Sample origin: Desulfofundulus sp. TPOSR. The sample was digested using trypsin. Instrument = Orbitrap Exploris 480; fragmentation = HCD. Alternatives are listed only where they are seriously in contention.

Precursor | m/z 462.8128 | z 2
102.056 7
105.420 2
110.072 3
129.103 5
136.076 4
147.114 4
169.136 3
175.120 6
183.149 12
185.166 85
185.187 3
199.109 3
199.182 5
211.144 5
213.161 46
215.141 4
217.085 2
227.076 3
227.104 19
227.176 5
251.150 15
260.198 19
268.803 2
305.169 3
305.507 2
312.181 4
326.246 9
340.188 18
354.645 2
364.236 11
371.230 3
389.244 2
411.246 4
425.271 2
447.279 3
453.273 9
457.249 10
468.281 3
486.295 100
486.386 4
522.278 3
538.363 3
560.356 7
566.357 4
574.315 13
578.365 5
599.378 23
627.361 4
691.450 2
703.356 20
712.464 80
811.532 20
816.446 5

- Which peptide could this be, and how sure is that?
  IVLLPEIK (0.99)

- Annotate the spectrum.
  102.06 Imm-E
129.10 y1-H2O
147.11 y1
183.15 int LP-CO
185.17 a2
199.11 int PE-CO
199.18 int LL-CO
211.14 int LP
213.16 b2
227.10 int PE
227.18 int LL
260.20 y2
326.25 b3
340.19 int LPE
371.23 y3-H2O
389.24 y3
453.27 int LLPE
468.28 y4-H2O
486.30 y4
599.38 y5
712.46 y6
811.53 y7

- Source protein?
  Quinolinate synthase (nadA, A0A6N7IVV6, Desulfofundulus thermobenzoicus), residues 80 to 87 (other genes whose proteins hold it: 1).

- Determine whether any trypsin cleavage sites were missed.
  Count: 0.

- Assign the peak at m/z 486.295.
  m/z 486.295: y4, the last 4 residues (PEIK), charge 1+.